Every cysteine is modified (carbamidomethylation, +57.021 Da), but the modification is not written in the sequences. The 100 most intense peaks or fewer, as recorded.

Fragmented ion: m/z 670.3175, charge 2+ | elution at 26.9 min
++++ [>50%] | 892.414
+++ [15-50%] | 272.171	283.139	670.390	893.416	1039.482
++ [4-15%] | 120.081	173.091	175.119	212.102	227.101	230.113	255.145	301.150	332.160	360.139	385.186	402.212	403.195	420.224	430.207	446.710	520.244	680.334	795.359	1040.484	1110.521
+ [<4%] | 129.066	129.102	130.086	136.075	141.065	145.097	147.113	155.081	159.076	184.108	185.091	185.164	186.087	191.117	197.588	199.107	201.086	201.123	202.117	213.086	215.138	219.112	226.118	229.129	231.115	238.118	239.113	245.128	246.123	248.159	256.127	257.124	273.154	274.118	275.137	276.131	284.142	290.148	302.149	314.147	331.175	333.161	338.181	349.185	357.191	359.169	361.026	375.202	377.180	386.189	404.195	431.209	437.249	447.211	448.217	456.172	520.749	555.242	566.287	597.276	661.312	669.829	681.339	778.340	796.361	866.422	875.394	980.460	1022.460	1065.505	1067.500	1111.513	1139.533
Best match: AGTAFPDNEVYR
Confidence: 0.99
Molecular formula: C59H86N16O20; Error: +0.0 ppm; Share of listed intensity explained: 69%; Backbone bonds with an ion: 10 of 11; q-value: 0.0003; Neutral mass: 1338.620 Da; Order not fixed by the main ion series: A1-G2
Marked peaks:
ion	m/z
imm(F)	120.081
b2	129.066
imm(Y)	136.075
int GT-H2O	141.065
int TA-CO	145.097
int TA-H2O	155.081
int GT	159.076
int TA	173.091
y1	175.119
int PD-CO	185.091
int AF-CO	191.117
a3	202.117
b3-H2O	212.102
int PD	213.086
int AF	219.112
b3	230.113
b3 isotope	231.115
int FP	245.128
a4	273.154
b4-H2O	283.139
b4-H2O isotope	284.142
b4	301.150
b4 isotope	302.149
y2	338.181
int GTAF	377.180
y3-NH3	420.224
b5-H2O	430.207
b5-H2O isotope	431.209
y3	437.249
y7²⁺	446.710
y7²⁺ isotope	447.211
int PDNE	456.172
y8²⁺	520.244
y8²⁺ isotope	520.749
int PDNEV	555.242
y4	566.287
y10-H2O²⁺	597.276
prec-H2O²⁺	661.312
y5	680.334
y5 isotope	681.339
y6-NH3	778.340
y6	795.359
y6 isotope	796.361
y7-NH3	875.394
y7	892.414
y7 isotope	893.416
y8-NH3	1022.460
y8	1039.482
y8 isotope	1040.484
y9	1110.521

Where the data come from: Digestion enzyme: trypsin. These are HCD spectra.